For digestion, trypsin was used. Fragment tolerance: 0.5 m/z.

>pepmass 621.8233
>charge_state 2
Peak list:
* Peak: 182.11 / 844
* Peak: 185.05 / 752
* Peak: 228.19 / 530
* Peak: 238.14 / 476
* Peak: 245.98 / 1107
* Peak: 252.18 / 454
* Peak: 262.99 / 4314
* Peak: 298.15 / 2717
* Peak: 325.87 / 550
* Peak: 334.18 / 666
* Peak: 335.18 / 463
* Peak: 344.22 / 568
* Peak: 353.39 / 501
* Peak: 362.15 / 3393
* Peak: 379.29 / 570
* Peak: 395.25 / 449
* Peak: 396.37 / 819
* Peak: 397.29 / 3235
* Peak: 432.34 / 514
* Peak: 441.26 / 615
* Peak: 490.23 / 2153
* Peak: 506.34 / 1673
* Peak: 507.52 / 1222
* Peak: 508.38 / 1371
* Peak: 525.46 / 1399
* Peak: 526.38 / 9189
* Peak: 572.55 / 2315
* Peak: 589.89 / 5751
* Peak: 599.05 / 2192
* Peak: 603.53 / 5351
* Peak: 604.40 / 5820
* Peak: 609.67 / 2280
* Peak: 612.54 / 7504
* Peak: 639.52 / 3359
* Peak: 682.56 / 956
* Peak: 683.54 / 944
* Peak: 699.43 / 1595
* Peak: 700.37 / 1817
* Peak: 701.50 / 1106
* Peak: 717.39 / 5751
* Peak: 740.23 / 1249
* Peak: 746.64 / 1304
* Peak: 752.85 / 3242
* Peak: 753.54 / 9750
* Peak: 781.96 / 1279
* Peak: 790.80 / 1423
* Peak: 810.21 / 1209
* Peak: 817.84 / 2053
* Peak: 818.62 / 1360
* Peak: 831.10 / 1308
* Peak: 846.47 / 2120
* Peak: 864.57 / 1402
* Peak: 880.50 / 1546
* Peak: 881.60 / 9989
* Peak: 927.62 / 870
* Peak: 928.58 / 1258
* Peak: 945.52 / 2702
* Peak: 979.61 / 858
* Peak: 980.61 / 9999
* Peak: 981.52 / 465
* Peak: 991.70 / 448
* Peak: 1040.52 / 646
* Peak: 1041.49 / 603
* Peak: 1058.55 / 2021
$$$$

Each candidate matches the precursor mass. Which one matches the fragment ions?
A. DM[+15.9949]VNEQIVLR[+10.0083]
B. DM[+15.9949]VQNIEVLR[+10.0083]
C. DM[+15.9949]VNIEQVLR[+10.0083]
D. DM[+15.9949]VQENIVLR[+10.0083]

B = DM[+15.9949]VQNIEVLR[+10.0083].

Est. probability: 99%
Matched peaks: y1 at 185.05 | b2 at 262.99 | y2 at 298.15 | a3 at 334.18 | b3-H2O at 344.22 | b3 at 362.15 | y3-H2O at 379.29 | y3 at 397.29 | y7-H2O 2+ at 432.34 | y7 2+ at 441.26 | b4 at 490.23 | y4-H2O at 508.38 | y4 at 526.38 | b5 at 604.40 | precursor-H2O 2+ at 612.54 | y5 at 639.52 | b6-H2O at 699.43 | b6-NH3 at 700.37 | b6 at 717.39 | y6 at 753.54 | b7 at 846.47 | y7-NH3 at 864.57 | y7 at 881.60 | b8 at 945.52 | y8 at 980.61 | y8 isotope at 981.52 | b9-H2O at 1040.52 | b9 at 1058.55